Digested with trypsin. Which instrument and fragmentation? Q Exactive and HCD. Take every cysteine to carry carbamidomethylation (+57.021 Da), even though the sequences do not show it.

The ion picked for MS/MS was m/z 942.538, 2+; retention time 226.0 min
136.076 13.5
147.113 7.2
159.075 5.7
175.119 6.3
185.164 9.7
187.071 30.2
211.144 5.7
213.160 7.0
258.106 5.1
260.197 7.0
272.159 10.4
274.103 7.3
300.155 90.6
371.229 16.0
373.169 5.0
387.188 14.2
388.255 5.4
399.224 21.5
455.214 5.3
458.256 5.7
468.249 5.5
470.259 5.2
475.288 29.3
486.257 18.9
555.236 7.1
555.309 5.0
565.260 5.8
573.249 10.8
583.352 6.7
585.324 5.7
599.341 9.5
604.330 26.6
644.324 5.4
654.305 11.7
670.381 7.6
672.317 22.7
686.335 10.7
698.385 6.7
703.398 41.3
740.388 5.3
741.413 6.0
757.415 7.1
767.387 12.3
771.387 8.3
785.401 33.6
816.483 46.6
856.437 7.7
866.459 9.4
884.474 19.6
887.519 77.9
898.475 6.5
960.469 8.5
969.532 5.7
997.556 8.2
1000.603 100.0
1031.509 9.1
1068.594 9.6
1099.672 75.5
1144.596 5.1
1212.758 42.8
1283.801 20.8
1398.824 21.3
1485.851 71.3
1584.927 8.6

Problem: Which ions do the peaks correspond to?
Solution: 147.113 -> y(1) +K | 260.197 -> y(2) +L | 388.255 -> y(3) +Q | 475.288 -> y(4) +S | 604.330 -> y(5) +E | 703.398 -> y(6) +V | 816.483 -> y(7) +I | 887.519 -> y(8) +A | 1000.603 -> y(9) +L | 1099.672 -> y(10) +V | 1212.758 -> y(11) +L | 1283.801 -> y(12) +A | 1398.824 -> y(13) +D | 1485.851 -> y(14) +S | 1584.927 -> y(15) +V | 187.071 -> b(2) +GE | 300.155 -> b(3) +L | 399.224 -> b(4) +V | 486.257 -> b(5) +S | 672.317 -> b(7) +DA | 785.401 -> b(8) +L | 884.474 -> b(9) +V | 997.556 -> b(10) +L | 1068.594 -> b(11) +A | 371.229 -> y(3)-NH3 | 458.256 -> y(4)-NH3 | 468.249 -> b(5)-H2O | 654.305 -> b(7)-H2O | 767.387 -> b(8)-H2O | 866.459 -> b(9)-H2O | 159.075 -> a(2) | 272.159 -> a(3) | 644.324 -> a(7) | 185.164 -> LV-CO internal | 213.160 -> LV internal | 274.103 -> SDA internal | 373.169 -> VSDA internal | 387.188 -> SDAL internal

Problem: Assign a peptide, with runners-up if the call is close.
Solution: GELVSDALVLAIVESQLK
ID confidence: high